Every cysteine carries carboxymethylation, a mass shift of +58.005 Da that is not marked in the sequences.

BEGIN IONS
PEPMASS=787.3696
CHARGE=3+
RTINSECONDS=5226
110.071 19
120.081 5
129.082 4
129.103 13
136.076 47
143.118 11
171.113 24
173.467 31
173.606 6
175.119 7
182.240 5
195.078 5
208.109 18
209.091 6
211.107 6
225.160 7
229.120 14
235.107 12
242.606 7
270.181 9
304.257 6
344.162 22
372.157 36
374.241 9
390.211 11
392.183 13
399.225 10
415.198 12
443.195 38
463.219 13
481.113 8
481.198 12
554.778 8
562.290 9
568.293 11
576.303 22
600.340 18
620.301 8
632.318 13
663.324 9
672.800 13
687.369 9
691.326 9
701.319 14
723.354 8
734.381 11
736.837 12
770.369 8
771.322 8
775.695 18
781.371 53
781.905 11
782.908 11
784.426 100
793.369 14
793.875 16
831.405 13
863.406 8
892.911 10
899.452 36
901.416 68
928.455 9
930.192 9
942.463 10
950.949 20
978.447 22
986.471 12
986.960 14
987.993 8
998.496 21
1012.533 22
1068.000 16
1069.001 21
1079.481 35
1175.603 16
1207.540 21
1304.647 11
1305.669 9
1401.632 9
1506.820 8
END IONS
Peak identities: 175.119 y(1); 390.211 y(4); 663.324 y(6); 863.406 y(8); 978.447 y(9); 1079.481 y(10); 1207.540 y(11); 672.800 y(12)++; 1401.632 y(13); 701.319 y(13)++; 736.837 y(14)++; 793.369 y(15)++; 901.416 y(17)++; 950.949 y(18)++; 986.471 y(19)++; 1068.000 y(20)++; 892.911 b(17)++; 208.109 b(2)-H2O; 209.091 b(2)-NH3; 372.157 b(3)-NH3; 443.195 b(4)-NH3; 942.463 b(9)-NH3; 998.496 b(10)-H2O; 632.318 b(12)-H2O++; 781.371 precursor-H2O+++; 143.118 internal AV-CO; 171.113 internal AV; 235.107 internal YA; 110.071 imm(H); 136.076 imm(Y); 793.875 y(15)++ iso1
Proposed peptide: QPYAVSELAGHQTS[+27.9949]AESWGTGR
Certainty: 85%
Modified residues: formylation on S14
Theoretical neutral mass: 2359.0829 Da
Mass error: +1.7 ppm
Matched intensity: 48%
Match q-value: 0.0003
Protein match: Large ribosomal subunit protein uL4 (RPL4, P36578)
Position in protein: 50-71
Species: Homo sapiens
Precursor neutral mass: 2359.087 Da
Order not shown by the fragments: Q1-P2, S6-E7, A15-E16, G19-G21

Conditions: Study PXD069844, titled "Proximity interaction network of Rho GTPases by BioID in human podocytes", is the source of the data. The sample analysed here came from Homo sapiens. Conditions of this sample: material: immortalized podocytes, streptavidin pulldown; treatment: BioID bait Cdc42; genotype: wild type. Peptides were produced with trypsin as the protease. Which instrument? Orbitrap Fusion.